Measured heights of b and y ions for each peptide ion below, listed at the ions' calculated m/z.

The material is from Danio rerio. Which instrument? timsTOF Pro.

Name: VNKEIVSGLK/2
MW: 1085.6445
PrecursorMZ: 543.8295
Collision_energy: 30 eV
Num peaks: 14
260.197 24 y2
317.218 24 y3
404.250 42 y4
471.256 31 b4
503.319 88 y5
584.340 12 b5
616.403 85 y6
683.409 23 b6
745.445 100 y7
770.441 9 b7
827.462 20 b8
873.540 24 y8
940.546 16 b9
987.583 4 y9

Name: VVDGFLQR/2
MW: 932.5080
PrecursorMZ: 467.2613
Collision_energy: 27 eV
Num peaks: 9
303.178 35 y2
314.171 7 b3
371.193 9 b4
416.262 29 y3
563.330 24 y4
620.352 48 y5
631.345 19 b6
735.378 100 y6
834.447 24 y7

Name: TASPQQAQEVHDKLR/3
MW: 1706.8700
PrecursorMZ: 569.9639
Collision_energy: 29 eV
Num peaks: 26
260.124 43 b3
288.203 20 y2
334.696 24 y5++
357.177 5 b4
384.230 16 y6++
416.298 21 y3
448.751 36 y7++
485.235 5 b5
512.780 40 y8++
531.325 51 y4
548.299 54 y9++
612.328 35 y10++
613.294 25 b6
646.797 35 b12++
668.384 86 y5
676.357 65 y11++
684.331 22 b7
724.884 100 y12++
767.386 7 b14++
767.452 20 y6
768.400 29 y13++
803.918 12 y14++
896.495 44 y7
1024.553 20 y8
1095.591 13 y9
1223.649 5 y10

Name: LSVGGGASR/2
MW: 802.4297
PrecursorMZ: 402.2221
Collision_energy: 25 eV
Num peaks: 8
262.151 1 y2
333.188 3 y3
357.213 1 b4
390.210 7 y4
447.231 17 y5
504.252 100 y6
603.321 55 y7
690.353 47 y8

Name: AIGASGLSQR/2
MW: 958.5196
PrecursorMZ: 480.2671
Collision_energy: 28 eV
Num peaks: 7
390.210 41 y3
400.219 69 b5
503.294 15 y4
560.315 18 y5
647.347 42 y6
718.384 12 y7
775.406 100 y8

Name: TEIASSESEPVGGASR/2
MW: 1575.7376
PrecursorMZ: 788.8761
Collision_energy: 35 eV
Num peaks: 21
231.098 100 b2
262.151 41 y2
333.188 43 y3
344.182 67 b3
390.210 47 y4
415.219 92 b4
447.231 98 y5
502.251 51 b5
546.299 80 y6
589.283 55 b6
643.352 83 y7
718.325 46 b7
772.395 25 y8
805.357 24 b8
859.427 25 y9
934.400 79 b9
988.469 25 y10
1075.501 50 y11
1130.521 14 b11
1162.533 15 y12
1233.571 10 y13

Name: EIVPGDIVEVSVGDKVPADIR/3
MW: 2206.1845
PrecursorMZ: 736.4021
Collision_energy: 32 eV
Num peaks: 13
243.134 52 b2
288.203 41 y2
342.202 62 b3
439.255 58 b4
571.320 58 y5
628.354 73 y12++
742.409 14 y14++
798.483 56 y7
798.951 65 y15++
884.976 42 y17++
933.502 100 y18++
970.532 18 y9
983.036 52 y19++